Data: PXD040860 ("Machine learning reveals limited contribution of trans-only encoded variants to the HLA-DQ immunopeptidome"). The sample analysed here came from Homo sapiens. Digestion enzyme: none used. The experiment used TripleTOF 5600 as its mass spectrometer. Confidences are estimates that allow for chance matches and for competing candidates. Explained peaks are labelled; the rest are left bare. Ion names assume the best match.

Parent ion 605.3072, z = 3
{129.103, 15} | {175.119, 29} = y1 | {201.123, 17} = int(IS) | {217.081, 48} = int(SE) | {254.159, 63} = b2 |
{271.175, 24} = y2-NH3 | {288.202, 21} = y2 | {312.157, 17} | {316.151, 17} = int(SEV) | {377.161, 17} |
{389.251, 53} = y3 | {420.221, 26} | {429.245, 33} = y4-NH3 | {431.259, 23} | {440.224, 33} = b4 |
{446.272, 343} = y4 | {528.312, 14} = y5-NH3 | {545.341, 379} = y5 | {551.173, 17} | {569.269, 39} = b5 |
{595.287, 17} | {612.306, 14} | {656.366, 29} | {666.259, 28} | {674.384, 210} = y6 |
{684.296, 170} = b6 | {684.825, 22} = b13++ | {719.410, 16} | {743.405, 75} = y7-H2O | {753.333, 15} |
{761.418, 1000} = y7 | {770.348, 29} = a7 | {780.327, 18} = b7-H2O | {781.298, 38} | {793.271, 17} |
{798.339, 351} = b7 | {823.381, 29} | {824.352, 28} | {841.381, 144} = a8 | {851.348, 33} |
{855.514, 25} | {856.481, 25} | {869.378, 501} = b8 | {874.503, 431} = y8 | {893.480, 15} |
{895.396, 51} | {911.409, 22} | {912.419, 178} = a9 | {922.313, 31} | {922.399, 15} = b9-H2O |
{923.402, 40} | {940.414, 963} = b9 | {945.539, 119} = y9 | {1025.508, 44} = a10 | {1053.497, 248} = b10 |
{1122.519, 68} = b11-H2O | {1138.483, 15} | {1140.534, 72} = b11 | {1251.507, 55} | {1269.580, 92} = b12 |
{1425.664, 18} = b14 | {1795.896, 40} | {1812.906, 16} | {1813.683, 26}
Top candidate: RPGEEDNAAISEVGTIR (prob. 99%)
Elemental formula: C74H124N24O29
Calculated mass: 1812.8966 Da
Precursor error: +1.7 ppm
Bonds covered: 14 of 16
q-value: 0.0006
Observed mass: 1812.900 Da